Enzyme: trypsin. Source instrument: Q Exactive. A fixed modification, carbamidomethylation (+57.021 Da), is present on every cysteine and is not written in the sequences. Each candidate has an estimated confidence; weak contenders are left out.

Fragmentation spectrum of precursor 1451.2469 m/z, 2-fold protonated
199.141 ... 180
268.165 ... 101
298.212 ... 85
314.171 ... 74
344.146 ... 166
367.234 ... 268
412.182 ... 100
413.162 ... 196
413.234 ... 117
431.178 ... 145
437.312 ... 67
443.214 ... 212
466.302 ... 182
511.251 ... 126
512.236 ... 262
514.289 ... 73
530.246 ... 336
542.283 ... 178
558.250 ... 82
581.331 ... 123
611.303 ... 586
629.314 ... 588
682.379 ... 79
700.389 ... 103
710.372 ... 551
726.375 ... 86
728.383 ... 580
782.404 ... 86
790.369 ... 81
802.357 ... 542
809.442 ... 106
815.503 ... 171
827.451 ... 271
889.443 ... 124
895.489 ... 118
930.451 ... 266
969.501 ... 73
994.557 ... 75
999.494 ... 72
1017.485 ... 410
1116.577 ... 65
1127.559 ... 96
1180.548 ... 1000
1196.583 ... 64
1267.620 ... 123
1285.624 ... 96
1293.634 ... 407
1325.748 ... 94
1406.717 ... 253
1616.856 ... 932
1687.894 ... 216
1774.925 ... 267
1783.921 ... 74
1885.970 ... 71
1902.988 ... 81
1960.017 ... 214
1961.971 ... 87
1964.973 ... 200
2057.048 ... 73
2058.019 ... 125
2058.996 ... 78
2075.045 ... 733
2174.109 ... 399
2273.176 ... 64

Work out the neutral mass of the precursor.
2900.479 Da. Working: subtract the proton mass 1.00728 from the m/z, then multiply by 2.

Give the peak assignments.
- internal VV, 199.141
- b3, 298.212
- internal VVD, 314.171
- internal VDE, 344.146
- internal PDAQ, 412.182
- internal VDES, 431.178
- internal PLLI, 437.312
- internal VVDE, 443.214
- internal PDAQV, 511.251
- a5, 514.289
- b5, 542.283
- b6-H2O, 611.303
- b6, 629.314
- a7, 700.389
- b7-H2O, 710.372
- b7, 728.383
- y8, 802.357
- b8-H2O, 809.442
- b8, 827.451
- y9, 930.451
- b10, 999.494
- y10, 1017.485
- b11, 1127.559
- y11, 1180.548
- b12-H2O, 1196.583
- b13-H2O, 1267.620
- b13, 1285.624
- y12, 1293.634
- y13, 1406.717
- y15, 1616.856
- y16, 1687.894
- y17, 1774.925
- y18-NH3, 1885.970
- y18, 1902.988
- y19, 1960.017
- y20-NH3, 2058.019
- y20-NH3 isotope, 2058.996
- y20, 2075.045
- y21, 2174.109
- y22, 2273.176

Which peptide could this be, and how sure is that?
VVVDESVVN[Deamidated]GQSAPLLIYSKPDAQVSGE (0.95)